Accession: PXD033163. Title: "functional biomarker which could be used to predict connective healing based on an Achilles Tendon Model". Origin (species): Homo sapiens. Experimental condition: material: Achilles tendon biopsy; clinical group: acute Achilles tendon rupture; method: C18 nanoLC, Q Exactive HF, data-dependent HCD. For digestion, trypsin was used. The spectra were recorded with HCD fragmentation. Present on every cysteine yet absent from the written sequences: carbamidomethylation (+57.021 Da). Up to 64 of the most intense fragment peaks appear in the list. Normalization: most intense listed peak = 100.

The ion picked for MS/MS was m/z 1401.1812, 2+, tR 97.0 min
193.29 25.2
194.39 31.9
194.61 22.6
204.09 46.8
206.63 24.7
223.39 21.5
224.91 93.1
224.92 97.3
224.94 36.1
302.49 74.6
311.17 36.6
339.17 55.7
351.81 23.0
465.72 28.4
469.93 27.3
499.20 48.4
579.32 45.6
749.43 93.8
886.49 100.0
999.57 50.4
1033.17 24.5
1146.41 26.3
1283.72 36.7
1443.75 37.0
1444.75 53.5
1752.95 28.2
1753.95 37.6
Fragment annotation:
311.17,a4
339.17,b4
499.20,b5
579.32,y5
749.43,y7
886.49,y8
999.57,y9
1283.72,y12
1443.75,y13
1444.75,y13 isotope
1752.95,y16
1753.95,y16 isotope
Match: [Gln->pyro-Glu]-QAGVCFGDSGSPLVCNGLIHGIASFVR (90%)
Modifications: cyclisation to pyroglutamate on the N-terminus | Elemental formula: C122H189N35O37S2 | Precursor error: +1.9 ppm | Share of listed intensity explained: 51% | Taxon: Homo sapiens